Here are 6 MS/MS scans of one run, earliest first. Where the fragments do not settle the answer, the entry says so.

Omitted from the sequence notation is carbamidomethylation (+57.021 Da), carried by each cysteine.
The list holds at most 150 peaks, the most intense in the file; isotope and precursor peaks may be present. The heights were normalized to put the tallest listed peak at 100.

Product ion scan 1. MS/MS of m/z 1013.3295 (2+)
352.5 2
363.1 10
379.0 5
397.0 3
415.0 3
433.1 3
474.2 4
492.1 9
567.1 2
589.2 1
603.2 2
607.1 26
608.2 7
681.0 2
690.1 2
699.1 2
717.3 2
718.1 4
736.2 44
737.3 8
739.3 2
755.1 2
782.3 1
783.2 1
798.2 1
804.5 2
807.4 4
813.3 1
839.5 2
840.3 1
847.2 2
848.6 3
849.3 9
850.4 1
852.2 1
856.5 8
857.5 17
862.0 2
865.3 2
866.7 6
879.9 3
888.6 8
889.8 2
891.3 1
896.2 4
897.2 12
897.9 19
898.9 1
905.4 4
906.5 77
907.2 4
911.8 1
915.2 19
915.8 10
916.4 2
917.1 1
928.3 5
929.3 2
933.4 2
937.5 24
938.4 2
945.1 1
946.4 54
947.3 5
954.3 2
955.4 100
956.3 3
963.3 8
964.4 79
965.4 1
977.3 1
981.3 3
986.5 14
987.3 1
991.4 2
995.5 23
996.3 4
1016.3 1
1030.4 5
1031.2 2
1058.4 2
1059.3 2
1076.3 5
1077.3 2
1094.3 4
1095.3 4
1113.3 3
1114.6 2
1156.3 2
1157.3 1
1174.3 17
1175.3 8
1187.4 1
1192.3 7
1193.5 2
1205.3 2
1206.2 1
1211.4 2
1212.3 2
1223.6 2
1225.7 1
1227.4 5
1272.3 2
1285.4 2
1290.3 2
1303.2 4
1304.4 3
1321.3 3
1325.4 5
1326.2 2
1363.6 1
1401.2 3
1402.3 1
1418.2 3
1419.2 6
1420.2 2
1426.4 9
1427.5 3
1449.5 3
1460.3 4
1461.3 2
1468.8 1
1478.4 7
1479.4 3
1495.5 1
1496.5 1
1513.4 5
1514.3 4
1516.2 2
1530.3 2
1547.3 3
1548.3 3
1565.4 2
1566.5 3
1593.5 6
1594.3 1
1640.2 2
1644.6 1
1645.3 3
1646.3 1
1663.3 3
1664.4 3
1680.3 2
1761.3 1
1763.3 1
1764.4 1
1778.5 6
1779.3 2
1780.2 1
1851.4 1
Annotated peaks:
  363.1 y3+ +DTK
  492.1 y4+ +E
  607.1 y5+ +D
  736.2 y6+ +E
  849.3 y7+ +I
  1030.4 y8+ +T(ph)
  1211.4 y9+ +T(ph)
  1325.4 y10+ +N
  1426.4 y11+ +T
  1593.5 y12+ +S(ph)
  433.1 b4+
  1419.2 b11+
  1663.3 b13+ +DE
  1778.5 b14+ +D
  474.2 y4-H2O+
  1113.3 y9-H3PO4+
  1227.4 y10-H3PO4+
  1495.5 y12-H3PO4+
  856.5 y14-H3PO4++
  415.0 b4-H2O+
  603.2 b6-H3PO4+
  717.3 b7-H3PO4+
  1192.3 b10-H3PO4+
  1272.3 b10-H2O+
  1321.3 b11-H3PO4+
  964.4 prec-H3PO4++
  608.2 y5+ isotope
  737.3 y6+ isotope
  850.4 y7+ isotope
  1031.2 y8+ isotope
  1212.3 y9+ isotope
  1326.2 y10+ isotope
  1420.2 b11+ isotope
  1427.5 y11+ isotope
  1496.5 y12-H3PO4+ isotope
  1594.3 y12+ isotope
  1664.4 b13+ isotope
  1779.3 b14+ isotope
Proposed peptide: ESSES(ph)TNT(ph)T(ph)IEDEDTK
Reliability: 65%
Could also be: ESS(ph)ESTNT(ph)T(ph)IEDEDTK 25%
From protein: Calcium/calmodulin-dependent protein kinase type II subunit alpha (Camk2a, P11798) | Measured neutral mass: 2024.644 Da

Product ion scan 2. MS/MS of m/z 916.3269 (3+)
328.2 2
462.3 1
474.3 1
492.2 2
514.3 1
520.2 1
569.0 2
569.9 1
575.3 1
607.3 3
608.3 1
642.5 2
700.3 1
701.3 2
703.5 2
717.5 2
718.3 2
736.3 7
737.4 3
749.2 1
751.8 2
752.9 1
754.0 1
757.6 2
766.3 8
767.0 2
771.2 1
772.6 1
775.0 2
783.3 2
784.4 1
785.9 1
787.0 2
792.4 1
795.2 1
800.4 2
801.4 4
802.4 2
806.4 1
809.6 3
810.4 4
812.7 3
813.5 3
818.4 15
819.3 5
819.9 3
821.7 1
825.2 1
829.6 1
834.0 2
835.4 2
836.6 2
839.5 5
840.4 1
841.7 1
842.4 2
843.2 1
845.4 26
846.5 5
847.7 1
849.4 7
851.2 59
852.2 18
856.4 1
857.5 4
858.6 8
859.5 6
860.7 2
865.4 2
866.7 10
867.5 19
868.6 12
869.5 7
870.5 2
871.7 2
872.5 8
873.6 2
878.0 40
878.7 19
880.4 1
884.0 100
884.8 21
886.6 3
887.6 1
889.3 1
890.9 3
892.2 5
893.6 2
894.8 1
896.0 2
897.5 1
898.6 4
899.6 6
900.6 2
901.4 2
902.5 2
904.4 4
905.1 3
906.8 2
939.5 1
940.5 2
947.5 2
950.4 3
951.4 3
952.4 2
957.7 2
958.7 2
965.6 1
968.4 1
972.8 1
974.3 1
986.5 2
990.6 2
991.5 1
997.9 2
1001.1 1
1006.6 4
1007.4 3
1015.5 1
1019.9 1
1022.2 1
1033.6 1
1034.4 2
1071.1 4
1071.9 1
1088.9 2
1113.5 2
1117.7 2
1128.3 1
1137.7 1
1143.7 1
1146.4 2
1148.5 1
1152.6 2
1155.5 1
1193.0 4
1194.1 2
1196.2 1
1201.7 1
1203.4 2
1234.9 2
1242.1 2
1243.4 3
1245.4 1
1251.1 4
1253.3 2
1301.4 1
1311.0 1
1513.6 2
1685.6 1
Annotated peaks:
  607.3 y5+
  736.3 y6+ +E
  849.4 y7+ +I
  950.4 y8+ +T
  899.6 b14++
  1006.6 b16++ +TI
  1071.1 b17++ +E
  1193.0 b19++ +DE
  957.7 b16-H3PO4++
  884.0 prec-H3PO4+++
  608.3 y5+ isotope
  737.4 y6+ isotope
Proposed peptide: KNDGVKES(ph)S(ph)ES(ph)TNT(ph)TIEDEDTK
Reliability: 35%
Could also be: KNDGVKES(ph)S(ph)ES(ph)TNTT(ph)IEDEDTK 20%; KNDGVKES(ph)S(ph)ES(ph)T(ph)NTTIEDEDTK 10%; KNDGVKES(ph)S(ph)EST(ph)NT(ph)TIEDEDTK 5%
Measured neutral mass: 2745.959 Da

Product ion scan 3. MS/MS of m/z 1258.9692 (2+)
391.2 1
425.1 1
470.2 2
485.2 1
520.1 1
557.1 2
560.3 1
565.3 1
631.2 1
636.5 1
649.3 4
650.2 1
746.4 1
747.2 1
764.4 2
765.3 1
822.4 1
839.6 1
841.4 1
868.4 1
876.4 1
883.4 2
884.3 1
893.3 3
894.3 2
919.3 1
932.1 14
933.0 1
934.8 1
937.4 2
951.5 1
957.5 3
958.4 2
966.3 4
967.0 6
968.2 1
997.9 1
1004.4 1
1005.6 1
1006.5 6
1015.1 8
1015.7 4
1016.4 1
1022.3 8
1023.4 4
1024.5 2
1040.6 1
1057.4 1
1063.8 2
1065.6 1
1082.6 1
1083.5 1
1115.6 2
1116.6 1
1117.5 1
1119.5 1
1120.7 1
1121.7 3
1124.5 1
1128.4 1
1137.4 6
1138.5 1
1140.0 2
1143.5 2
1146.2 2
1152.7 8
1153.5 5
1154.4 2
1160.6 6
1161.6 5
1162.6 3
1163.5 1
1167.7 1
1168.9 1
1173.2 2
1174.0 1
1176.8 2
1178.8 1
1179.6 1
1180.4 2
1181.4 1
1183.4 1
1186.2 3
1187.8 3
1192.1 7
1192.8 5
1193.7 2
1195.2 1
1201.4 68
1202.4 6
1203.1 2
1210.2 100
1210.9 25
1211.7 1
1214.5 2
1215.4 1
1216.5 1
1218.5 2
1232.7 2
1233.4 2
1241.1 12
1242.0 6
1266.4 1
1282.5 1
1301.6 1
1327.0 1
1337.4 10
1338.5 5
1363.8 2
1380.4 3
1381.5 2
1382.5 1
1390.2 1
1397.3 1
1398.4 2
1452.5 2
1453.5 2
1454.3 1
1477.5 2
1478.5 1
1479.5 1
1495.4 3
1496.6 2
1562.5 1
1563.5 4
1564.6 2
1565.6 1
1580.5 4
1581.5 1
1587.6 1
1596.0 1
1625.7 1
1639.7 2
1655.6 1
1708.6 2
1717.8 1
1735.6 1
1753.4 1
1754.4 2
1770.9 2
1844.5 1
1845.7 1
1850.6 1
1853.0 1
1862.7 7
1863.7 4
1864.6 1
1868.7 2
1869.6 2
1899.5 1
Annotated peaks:
  649.3 y5+
  893.3 y7+ +ED
  1022.3 y8+ +E
  1137.4 y9+ +D
  1337.4 y11+ +AE
  1580.5 y13+ +QD
  1862.7 y16+ +PGK
  932.1 y16++
  1201.4 y21++
  1180.4 b11+
  1380.4 b13+ +AE
  1495.4 b14+ +D
  1063.8 b19++
  1563.5 y13-NH3+
  1152.7 y21-H3PO4++
  470.2 b5-H3PO4+
  557.1 b6-H3PO4+
  1153.5 b12-H3PO4+
  1282.5 b13-H3PO4+
  1655.6 b16-H3PO4+
  1015.1 b19-H3PO4++
  1210.2 prec-H3PO4++
  650.2 y5+ isotope
  894.3 y7+ isotope
  1023.4 y8+ isotope
  1138.5 y9+ isotope
  1154.4 b12-H3PO4+ isotope
  1181.4 b11+ isotope
  1338.5 y11+ isotope
  1381.5 b13+ isotope
  1496.6 b14+ isotope
  1564.6 y13-NH3+ isotope
  1581.5 y13+ isotope
  1863.7 y16+ isotope
Proposed peptide: N(deam)GS(ph)LDSPGKQDAEDEEDEEDEK
Reliability: 90%
PTMs: deamidation on N1 and phosphorylation on S3 | Chemical formula: C95H146N25O53P | From protein: Nuclear migration protein nudC (Nudc, O35685) | Measured neutral mass: 2515.924 Da

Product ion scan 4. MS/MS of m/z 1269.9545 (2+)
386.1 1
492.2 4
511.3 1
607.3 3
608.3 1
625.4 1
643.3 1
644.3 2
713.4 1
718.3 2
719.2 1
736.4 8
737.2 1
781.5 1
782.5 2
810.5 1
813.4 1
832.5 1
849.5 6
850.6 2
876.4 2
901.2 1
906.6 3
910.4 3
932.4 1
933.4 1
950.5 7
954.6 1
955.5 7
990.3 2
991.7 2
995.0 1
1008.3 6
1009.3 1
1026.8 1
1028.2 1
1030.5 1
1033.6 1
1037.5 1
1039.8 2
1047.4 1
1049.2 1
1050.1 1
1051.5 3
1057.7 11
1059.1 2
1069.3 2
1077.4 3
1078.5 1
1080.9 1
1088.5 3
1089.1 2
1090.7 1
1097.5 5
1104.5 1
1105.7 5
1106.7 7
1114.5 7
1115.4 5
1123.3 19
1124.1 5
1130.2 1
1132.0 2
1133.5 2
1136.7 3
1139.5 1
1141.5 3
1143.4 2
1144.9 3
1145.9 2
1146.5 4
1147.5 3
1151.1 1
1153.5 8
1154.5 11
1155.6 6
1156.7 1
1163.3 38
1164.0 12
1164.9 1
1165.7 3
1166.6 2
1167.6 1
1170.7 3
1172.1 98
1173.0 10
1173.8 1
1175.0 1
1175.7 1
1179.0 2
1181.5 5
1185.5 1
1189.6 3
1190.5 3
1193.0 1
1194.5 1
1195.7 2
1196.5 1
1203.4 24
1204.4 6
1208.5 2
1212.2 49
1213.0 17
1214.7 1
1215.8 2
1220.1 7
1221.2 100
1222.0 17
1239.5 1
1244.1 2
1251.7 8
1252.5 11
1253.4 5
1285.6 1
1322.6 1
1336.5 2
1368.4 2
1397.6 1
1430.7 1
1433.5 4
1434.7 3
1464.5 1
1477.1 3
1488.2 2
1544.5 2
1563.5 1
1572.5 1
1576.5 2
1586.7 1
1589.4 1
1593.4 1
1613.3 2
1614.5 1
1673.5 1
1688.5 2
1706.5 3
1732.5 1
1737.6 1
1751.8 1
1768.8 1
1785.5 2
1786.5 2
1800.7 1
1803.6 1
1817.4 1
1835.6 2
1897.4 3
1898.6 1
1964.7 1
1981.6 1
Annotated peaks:
  492.2 y4+
  607.3 y5+ +D
  736.4 y6+ +E
  849.5 y7+ +I
  950.5 y8+ +T
  1051.5 y9+ +T
  1165.7 y10+ +N
  1433.5 y12+ +S(ph)T
  1077.4 y17++
  1008.3 b9-H3PO4+
  1088.5 b9-H2O+
  1097.5 b19-H3PO4++
  1221.2 prec-H3PO4++
  608.3 y5+ isotope
  737.2 y6+ isotope
  850.6 y7+ isotope
  1009.3 b9-H3PO4+ isotope
  1166.6 y10+ isotope
Proposed peptide: NDGVKES(ph)S(ph)ES(ph)TNTTIEDEDTK
Reliability: 55%
Could also be: NDGVKES(ph)S(ph)EST(ph)NTTIEDEDTK 30%
From protein: Calcium/calmodulin-dependent protein kinase type II subunit alpha (Camk2a, P11798) | Measured neutral mass: 2537.894 Da

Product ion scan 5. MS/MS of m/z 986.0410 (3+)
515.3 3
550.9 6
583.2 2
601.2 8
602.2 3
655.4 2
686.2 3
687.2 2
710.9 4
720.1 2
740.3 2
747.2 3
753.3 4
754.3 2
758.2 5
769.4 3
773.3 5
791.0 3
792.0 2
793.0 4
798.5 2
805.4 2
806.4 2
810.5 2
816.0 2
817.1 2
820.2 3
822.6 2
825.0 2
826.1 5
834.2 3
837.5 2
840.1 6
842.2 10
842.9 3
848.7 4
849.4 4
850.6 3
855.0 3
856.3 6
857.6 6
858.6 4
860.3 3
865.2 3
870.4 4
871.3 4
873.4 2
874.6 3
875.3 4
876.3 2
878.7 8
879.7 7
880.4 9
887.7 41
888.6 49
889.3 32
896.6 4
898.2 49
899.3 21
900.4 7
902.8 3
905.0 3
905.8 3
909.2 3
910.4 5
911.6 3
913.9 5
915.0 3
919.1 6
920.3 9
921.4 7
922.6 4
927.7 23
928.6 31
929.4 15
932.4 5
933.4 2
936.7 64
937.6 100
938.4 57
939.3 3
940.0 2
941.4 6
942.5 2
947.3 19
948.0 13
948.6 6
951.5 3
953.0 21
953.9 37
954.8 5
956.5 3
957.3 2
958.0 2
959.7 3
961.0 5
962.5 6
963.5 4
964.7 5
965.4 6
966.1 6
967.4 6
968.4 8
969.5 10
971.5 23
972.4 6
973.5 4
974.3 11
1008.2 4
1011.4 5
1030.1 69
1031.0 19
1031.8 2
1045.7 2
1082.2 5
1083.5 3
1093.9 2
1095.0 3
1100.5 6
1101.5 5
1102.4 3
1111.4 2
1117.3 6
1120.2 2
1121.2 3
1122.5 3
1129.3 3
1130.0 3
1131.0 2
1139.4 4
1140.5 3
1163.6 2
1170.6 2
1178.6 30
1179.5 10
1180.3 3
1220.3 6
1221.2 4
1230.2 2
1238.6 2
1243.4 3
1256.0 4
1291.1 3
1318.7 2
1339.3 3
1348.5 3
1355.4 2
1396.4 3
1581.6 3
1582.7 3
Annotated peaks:
  773.3 y7+
  1011.4 y9+ +S(ph)A
  1139.4 y11+ +GA
  1030.1 y20++
  1178.6 y23++ +PAE
  601.2 b6+
  769.4 b8+ +PA
  898.2 b9+ +E
  1170.6 y12-H3PO4+
  880.4 b9-H2O+
  889.3 b19-H3PO4++ or y18-H3PO4++
  937.6 y18++ or b19++
  953.9 prec-H3PO4+++
  602.2 b6+ isotope
  899.3 b9+ isotope
  1140.5 y11+ isotope
Proposed peptide: EAAEAEPAEPSS(ph)PAAEAEGAS(ph)ASSTSS(ph)PK
Reliability: 40%
Could also be: EAAEAEPAEPSS(ph)PAAEAEGAS(ph)ASSTS(ph)SPK 10%; EAAEAEPAEPS(ph)SPAAEAEGAS(ph)ASSTSS(ph)PK 10%
Measured neutral mass: 2955.101 Da

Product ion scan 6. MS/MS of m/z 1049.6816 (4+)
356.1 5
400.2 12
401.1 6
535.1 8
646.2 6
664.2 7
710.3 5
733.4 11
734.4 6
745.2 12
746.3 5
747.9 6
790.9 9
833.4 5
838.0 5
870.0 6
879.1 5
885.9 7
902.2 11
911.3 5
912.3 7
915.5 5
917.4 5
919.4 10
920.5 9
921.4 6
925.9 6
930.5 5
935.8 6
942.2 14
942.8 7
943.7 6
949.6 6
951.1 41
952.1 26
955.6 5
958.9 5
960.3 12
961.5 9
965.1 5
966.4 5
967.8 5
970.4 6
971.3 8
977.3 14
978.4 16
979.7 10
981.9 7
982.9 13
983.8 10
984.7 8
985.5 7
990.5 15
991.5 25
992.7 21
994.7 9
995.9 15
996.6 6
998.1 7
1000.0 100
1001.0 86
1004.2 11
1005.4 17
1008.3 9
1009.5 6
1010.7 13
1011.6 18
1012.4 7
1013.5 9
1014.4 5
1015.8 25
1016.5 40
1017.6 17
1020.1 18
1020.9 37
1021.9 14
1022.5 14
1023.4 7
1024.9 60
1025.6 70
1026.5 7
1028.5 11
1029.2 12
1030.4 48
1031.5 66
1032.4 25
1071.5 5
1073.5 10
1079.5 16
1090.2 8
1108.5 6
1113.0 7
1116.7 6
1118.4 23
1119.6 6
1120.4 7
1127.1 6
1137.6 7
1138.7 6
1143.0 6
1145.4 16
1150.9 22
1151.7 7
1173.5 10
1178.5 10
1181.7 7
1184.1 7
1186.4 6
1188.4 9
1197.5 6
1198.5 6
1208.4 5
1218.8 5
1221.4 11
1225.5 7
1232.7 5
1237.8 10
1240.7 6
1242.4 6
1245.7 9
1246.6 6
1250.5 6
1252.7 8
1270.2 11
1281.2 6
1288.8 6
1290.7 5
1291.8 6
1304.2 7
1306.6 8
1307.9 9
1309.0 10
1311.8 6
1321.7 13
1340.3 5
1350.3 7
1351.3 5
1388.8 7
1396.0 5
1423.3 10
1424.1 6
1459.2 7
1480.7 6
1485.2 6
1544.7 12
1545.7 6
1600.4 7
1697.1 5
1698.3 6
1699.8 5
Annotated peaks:
  535.1 y5+
  664.2 y6+ +E
  960.3 y8+ +S(ph)E
  1350.3 y11+ +DQF
  733.4 y12++ +D
  790.9 y13++ +D
  1270.2 y22++
  1150.9 y31+++
  745.2 b7+
  978.4 b19++
  1013.5 b20++ +A
  1423.3 b27++
  1480.7 b28++ +D
  1544.7 b29++ +Q
  1137.6 y10-H3PO4+
  1118.4 y30+++ or y31-H3PO4+++
  1024.9 prec-H3PO4++++
  746.3 b7+ isotope
  1351.3 y11+ isotope
Proposed peptide: VESSENVPSPTHPPVVINAADDDEDDDDQFS(ph)EEGDESK as its M+1 isotope
Reliability: 85%
PTMs: phosphorylation on S31 | Chemical formula: C169H253N44O79P | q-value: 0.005 | From protein: Zinc finger CCCH domain-containing protein 11A (Zc3h11a, Q6NZF1) | Measured neutral mass: 4194.697 Da (M+1 peak)

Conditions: Organism: Mus musculus. Global hippocampal phosphoproteome profiling of the 5XFAD familial Alzheimer's disease mouse model versus wild-type mice across three ages (three, six and nine months) with equal numbers of males and females. These runs belong to the nine-month time point. The sample: material: hippocampus; time: 9 months of age; extract: TiO2-enriched phosphopeptides. Digestion of the proteins employed trypsin. Mass spectrometer LTQ Orbitrap Elite, fragmentation CID. Fragments were measured at unit resolution, so match them within 0.5 m/z.